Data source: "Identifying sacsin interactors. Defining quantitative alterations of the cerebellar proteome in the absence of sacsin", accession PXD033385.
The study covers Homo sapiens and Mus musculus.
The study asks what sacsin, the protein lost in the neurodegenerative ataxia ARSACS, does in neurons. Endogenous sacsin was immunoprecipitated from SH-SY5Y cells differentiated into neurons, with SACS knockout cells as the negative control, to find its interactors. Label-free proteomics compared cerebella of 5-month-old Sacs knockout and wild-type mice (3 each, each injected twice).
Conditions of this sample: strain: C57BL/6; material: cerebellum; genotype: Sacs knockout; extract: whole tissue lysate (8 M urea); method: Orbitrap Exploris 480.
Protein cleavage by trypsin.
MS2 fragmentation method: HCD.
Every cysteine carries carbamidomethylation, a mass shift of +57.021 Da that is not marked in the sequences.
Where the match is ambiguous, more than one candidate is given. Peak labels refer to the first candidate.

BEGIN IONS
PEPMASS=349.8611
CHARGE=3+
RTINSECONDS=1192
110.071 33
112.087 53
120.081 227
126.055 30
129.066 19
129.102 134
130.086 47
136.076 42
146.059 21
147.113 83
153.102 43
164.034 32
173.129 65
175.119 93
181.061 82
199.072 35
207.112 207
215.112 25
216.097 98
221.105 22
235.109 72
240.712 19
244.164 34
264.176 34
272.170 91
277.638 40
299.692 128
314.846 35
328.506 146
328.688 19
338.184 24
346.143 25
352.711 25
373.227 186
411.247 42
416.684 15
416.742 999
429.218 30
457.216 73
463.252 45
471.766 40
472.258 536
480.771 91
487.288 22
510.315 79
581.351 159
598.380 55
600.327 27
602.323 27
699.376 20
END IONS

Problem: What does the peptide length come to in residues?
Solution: 9 residues.

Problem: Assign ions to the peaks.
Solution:
112.087: imm(R-NH3)
120.081: imm(F)
175.119: y1
199.072: b2-NH3
207.112: int SF-CO
216.097: b2
235.109: int SF
264.176: y4^2+
272.170: y2
299.692: y5^2+
373.227: y6^2+
411.247: y3-NH3
416.742: y7^2+
471.766: y8-H2O^2+
472.258: y8-NH3^2+
480.771: y8^2+
510.315: y4-NH3
581.351: y5-NH3
598.380: y5

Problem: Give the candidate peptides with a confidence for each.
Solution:
1) SQSFAVRPR (secure)

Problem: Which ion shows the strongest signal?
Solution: Ion y7^2+ is the peak at m/z 416.742: the last 7 residues (SFAVRPR), charge 2+.